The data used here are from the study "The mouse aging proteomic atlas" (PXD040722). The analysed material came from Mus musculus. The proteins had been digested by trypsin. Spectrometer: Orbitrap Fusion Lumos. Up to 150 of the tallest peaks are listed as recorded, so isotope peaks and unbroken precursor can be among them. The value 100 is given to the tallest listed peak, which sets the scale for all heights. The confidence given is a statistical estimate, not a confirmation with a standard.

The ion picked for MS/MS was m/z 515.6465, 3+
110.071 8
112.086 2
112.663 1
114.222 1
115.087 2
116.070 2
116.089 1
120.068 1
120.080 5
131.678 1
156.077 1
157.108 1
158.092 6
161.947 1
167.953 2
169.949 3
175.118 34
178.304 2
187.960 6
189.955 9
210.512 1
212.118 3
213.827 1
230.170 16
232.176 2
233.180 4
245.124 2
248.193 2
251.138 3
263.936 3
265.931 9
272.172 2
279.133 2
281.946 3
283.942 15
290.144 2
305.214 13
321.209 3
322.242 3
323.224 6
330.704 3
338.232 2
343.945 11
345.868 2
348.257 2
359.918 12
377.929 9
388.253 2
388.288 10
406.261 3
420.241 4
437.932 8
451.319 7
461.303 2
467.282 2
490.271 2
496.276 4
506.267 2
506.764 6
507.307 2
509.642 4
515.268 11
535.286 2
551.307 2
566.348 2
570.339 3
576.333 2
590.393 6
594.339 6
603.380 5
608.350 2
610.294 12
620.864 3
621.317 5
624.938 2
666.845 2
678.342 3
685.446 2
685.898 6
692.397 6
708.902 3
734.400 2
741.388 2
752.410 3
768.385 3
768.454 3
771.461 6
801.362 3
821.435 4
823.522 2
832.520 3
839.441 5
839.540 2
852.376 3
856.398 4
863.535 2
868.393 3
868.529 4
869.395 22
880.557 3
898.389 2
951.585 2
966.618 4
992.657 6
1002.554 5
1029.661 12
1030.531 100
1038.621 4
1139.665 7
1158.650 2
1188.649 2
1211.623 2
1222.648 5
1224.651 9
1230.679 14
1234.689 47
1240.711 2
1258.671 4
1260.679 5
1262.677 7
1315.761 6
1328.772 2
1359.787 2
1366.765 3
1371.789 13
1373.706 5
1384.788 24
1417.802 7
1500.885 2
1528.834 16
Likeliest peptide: (tmtpro)-TTSASSVK(tmtpro)R - fairly confident, 90%
Modified residues: a TMTpro tag on the N-terminus and a TMTpro tag on K8
Formula: C53[13C]14H119N15[15N]4O21
Monoisotopic mass: 1543.9179 Da
Precursor mass error: -0.1 ppm
Explained intensity: 15%
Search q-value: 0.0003
Organism: Mus musculus
Observed mass: 1543.918 Da
What each peak is:
  175.118 y1
  880.557 y5
  951.585 y6
  1038.621 y7
  1139.665 y8
  570.339 y8++
  406.261 b1
  507.307 b2
  594.339 b3
  752.410 b5
  839.441 b6
  157.108 y1-H2O
  158.092 y1-NH3
  590.393 y2-NH3
  388.253 y4-H2O++
  863.535 y5-NH3
  576.333 b3-H2O
  734.400 b5-H2O
  821.435 b6-H2O
  566.348 a3
  509.642 precursor-H2O+++
  112.086 imm R-NH3
  305.214 whole tag